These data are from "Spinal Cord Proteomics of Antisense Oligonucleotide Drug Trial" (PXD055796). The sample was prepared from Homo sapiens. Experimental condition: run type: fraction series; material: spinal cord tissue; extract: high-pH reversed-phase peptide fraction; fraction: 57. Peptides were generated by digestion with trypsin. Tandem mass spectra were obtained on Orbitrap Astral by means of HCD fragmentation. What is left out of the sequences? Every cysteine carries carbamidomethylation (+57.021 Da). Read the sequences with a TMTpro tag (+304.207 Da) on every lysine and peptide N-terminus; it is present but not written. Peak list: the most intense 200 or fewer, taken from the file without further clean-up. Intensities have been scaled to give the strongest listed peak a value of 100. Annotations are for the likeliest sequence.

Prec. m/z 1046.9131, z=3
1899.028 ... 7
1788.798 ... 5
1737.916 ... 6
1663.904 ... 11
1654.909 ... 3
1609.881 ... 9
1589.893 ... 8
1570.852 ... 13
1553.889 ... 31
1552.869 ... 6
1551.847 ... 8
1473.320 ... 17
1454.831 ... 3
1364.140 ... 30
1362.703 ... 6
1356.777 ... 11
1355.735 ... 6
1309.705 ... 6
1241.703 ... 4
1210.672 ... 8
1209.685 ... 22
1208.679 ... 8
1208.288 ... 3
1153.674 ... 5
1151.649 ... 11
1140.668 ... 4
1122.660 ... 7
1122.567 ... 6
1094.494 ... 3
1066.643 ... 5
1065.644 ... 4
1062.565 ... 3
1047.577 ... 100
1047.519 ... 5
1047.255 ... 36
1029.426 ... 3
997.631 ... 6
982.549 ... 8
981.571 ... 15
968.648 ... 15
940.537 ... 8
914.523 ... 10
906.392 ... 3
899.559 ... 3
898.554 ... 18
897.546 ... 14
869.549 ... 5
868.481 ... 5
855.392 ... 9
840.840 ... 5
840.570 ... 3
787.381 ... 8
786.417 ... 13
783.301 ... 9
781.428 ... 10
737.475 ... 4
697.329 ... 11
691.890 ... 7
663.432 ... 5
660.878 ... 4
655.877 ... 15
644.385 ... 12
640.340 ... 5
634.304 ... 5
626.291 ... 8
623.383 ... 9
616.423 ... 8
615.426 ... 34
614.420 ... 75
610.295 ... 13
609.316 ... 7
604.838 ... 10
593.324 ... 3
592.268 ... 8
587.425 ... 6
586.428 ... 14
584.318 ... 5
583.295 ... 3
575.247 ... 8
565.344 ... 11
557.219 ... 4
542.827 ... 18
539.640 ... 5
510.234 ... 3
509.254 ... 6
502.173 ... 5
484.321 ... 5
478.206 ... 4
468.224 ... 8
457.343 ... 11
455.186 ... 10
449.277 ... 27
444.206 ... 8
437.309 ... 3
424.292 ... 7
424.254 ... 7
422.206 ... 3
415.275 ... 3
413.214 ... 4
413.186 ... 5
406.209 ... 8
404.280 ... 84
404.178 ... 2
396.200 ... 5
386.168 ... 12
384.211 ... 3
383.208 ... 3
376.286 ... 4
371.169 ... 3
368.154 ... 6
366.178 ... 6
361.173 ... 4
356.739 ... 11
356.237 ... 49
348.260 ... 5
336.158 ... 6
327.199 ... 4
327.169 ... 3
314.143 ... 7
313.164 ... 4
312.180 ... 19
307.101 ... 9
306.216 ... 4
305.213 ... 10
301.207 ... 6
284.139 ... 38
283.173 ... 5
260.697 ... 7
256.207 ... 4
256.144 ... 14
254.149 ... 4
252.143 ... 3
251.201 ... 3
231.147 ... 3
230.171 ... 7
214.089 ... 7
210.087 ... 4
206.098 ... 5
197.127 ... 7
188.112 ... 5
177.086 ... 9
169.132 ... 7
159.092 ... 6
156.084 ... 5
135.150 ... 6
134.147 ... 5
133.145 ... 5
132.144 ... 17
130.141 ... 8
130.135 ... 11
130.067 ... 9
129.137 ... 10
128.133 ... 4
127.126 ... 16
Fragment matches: b1 = 404.28, b3 = 614.42, b3 isotope = 615.43, y2 = 312.18, tag reporter = 132.14, tag reporter = 127.13, b5 = 897.55, a3 = 586.43, y10 = 1151.65, tag reporter = 130.14, y11++ = 604.84, intact tag = 305.21, y6 = 781.43, tag reporter = 129.14, tag reporter = 130.14, y11 = 1208.68, y14 = 1551.85, b8-H2O = 1122.66, tag reporter = 135.15, W immonium = 159.09, y12 = 1355.74, a5 = 869.55, tag reporter = 133.15, tag reporter = 134.15, a1 = 376.29, intact tag isotope = 306.22, b7-H2O = 1065.64, tag reporter = 128.13, b8 = 1140.67, internal-PWV = 383.21
Putative peptide: VPIPWVSGTSASTPVFGGILSLINEHR
Certainty: highly likely
Theoretical neutral mass: 3137.7198 Da
Matched intensity: 27%
Bonds covered: 10 of 26
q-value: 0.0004
Protein: Tripeptidyl-peptidase 1 (TPP1, O14773)
Taxon: Homo sapiens
Order not fixed by the main ion series: P2-I3, P4-W5, V6-G8, T9-T13, P14-V15, G18-S21, L22-E25, H26-R27